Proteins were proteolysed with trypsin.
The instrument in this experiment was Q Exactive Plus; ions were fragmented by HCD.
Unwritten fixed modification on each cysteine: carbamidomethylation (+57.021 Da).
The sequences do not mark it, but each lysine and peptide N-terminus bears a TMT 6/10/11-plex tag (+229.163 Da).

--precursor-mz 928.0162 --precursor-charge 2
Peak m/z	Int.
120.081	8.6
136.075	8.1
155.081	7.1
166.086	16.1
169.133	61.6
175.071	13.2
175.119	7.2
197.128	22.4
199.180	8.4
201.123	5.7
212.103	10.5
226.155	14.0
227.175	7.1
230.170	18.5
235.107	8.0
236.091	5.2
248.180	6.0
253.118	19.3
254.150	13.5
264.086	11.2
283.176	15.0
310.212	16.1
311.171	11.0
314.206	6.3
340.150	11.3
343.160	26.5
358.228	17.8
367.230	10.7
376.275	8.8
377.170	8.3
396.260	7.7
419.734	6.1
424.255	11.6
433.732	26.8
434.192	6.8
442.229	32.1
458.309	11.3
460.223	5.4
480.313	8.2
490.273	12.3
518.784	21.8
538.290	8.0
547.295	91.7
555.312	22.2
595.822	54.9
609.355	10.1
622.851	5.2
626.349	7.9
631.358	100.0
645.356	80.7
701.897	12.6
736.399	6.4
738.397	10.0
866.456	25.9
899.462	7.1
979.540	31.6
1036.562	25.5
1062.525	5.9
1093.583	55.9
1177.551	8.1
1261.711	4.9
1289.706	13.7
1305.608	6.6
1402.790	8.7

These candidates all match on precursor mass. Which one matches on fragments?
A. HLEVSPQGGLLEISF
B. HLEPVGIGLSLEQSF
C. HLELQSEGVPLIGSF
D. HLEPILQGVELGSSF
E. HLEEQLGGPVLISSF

Selected: E, HLEEQLGGPVLISSF.

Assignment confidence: almost certain, 99%
Fragment ions:
| m/z | ion |
|---|---|
| 120.081 | F immonium |
| 155.081 | int GP |
| 166.086 | y(1) |
| 169.133 | int PV-CO |
| 175.071 | int SS |
| 197.128 | int PV |
| 199.180 | int LI-CO |
| 201.123 | int IS |
| 212.103 | int GGP |
| 227.175 | int LI |
| 230.170 | cleaved tag |
| 235.107 | y(2)-H2O |
| 253.118 | y(2) |
| 254.150 | int GPV |
| 310.212 | int PVL |
| 311.171 | int GGPV |
| 314.206 | int LIS |
| 340.150 | y(3) |
| 367.230 | b(1) |
| 480.313 | b(2) |
| 518.784 | b(7)++ |
| 538.290 | b(8)-H2O++ |
| 547.295 | b(8)++ |
| 595.822 | b(9)++ |
| 609.355 | b(3) |
| 645.356 | b(10)++ |
| 701.897 | b(11)++ |
| 738.397 | b(4) |
| 866.456 | b(5) |
| 979.540 | b(6) |
| 1036.562 | b(7) |
| 1093.583 | b(8) |
| 1261.711 | a(10) |
| 1289.706 | b(10) |
| 1402.790 | b(11) |